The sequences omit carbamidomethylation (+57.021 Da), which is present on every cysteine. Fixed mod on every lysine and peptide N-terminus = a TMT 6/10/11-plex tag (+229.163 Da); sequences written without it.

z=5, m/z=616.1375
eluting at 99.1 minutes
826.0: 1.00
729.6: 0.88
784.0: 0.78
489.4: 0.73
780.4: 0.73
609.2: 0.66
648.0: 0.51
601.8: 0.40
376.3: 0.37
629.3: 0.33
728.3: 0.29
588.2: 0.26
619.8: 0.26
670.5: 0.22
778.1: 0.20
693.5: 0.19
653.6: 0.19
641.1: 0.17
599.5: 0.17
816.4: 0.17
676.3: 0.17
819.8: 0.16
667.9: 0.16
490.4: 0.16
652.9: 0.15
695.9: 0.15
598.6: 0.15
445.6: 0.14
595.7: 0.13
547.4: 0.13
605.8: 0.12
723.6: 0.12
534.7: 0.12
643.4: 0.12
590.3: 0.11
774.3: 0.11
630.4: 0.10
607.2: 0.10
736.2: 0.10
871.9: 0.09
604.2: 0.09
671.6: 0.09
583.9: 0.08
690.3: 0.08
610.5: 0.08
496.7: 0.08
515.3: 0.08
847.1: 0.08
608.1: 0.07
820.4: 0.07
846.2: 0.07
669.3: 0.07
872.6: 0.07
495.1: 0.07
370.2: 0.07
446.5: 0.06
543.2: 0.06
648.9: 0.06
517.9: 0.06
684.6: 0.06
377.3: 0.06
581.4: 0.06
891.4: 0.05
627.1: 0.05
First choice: GVENVYTQHQPFLHETLDHLIK [secure, 99%]
Chemical formula: C135[13C]8H220N34[15N]2O39
Theoretical neutral mass: 3075.6547 Da
Error: -1.2 ppm
Matched intensity: 48%
Bond coverage: 11 of 21
From protein: Vacuolar protein sorting-associated protein 45 (Vps45, P97390)
Protein positions: 458-479
Fragment assignments:
| m/z | ion |
|---|---|
| 826.0 | b19³⁺ |
| 729.6 | y16³⁺ |
| 784.0 | y17³⁺ |
| 489.4 | y2 |
| 780.4 | b18³⁺ |
| 376.3 | y1 |
| 629.3 | b4 |
| 728.3 | b5 |
| 693.5 | b10²⁺ |
| 599.5 | y8²⁺ |
| 490.4 | y2+i |
| 630.4 | b4+i |
| 871.9 | b13²⁺ |
| 515.3 | b3 |
| 370.2 | y4²⁺ |
| 377.3 | y1+i |
| 891.4 | b6 |

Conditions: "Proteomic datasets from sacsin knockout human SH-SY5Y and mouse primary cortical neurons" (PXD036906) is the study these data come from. Species of origin: Mus musculus. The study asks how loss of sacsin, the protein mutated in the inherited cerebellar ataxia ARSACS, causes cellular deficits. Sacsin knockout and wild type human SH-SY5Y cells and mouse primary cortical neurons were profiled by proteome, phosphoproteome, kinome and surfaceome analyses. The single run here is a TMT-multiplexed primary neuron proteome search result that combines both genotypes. The digest was prepared with trypsin. Which fragmentation method? CID. Fragment m/z values are accurate only to about 0.5.